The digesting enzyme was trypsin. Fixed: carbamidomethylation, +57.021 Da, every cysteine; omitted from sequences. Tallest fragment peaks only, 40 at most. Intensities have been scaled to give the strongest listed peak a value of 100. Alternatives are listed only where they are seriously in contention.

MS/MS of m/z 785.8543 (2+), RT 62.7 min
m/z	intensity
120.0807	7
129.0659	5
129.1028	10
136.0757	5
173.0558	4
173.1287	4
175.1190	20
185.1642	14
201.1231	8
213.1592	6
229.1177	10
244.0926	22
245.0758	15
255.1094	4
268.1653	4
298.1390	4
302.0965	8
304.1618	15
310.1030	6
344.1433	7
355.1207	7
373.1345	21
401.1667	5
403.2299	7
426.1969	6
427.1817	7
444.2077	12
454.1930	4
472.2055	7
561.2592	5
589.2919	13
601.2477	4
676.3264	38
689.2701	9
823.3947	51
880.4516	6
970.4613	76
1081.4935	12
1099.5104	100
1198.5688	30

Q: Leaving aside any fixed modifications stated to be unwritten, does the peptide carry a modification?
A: Nope.

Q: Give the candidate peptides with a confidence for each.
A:
  AGDEVEFFSGELDR	secure, 99%

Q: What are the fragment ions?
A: F immonium at 120.0807 | b2 at 129.0659 | GD internal at 173.0558 | y1 at 175.1190 | EV-CO internal at 201.1231 | EV internal at 229.1177 | b3 at 244.0926 | DE internal at 245.0758 | GDE internal at 302.0965 | DEV internal at 344.1433 | b4-H2O at 355.1207 | b4 at 373.1345 | GDEV internal at 401.1667 | y3 at 403.2299 | a5 at 444.2077 | b5-H2O at 454.1930 | b5 at 472.2055 | y5 at 589.2919 | b6 at 601.2477 | y6 at 676.3264 | y7 at 823.3947 | y8 at 970.4613 | y9-H2O at 1081.4935 | y9 at 1099.5104 | y10 at 1198.5688